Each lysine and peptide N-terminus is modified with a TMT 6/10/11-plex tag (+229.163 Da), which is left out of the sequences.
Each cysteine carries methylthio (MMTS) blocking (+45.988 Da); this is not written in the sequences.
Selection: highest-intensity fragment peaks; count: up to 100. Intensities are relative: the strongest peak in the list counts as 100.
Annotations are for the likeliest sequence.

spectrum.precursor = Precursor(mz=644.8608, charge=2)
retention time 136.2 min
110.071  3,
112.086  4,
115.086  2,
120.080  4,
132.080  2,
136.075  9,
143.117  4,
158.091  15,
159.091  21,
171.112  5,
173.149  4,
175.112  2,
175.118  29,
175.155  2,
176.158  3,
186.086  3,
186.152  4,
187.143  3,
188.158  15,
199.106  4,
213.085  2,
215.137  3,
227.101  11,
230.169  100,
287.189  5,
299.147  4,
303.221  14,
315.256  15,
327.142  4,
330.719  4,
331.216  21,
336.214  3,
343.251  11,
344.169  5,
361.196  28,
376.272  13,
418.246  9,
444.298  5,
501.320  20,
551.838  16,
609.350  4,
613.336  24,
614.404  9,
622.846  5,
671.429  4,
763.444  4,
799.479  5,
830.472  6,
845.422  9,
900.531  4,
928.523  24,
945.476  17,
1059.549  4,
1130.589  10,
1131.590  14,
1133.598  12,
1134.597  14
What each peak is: 230.169 [whole tag], 175.118 [y1], 361.196 [y2], 928.523 [b7], 331.216 [b1], 159.091 [immonium W], 501.320 [b3], 158.091 [y1-17], 303.221 [a1], 614.404 [b4], 845.422 [y7], 344.169 [y2-17], 444.298 [b2], 799.479 [b6], 112.086 [immonium R-17], 671.429 [b5], 900.531 [a7]
Sequence: TLGLGQEWR
Confidence: almost certain, 99%
Modifications: only the fixed ones
Molecular formula: C55[13C]4H94N15[15N]O16
Mass error: -5.3 ppm
Explained intensity: 53%
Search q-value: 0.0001
Observed mass: 1287.707 Da

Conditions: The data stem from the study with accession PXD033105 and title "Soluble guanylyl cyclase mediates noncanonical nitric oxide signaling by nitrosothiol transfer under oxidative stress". Organisms in this study: Mus musculus and Rattus norvegicus. Cleaved with trypsin. The mass spectrometer used for acquisition was Q Exactive HF.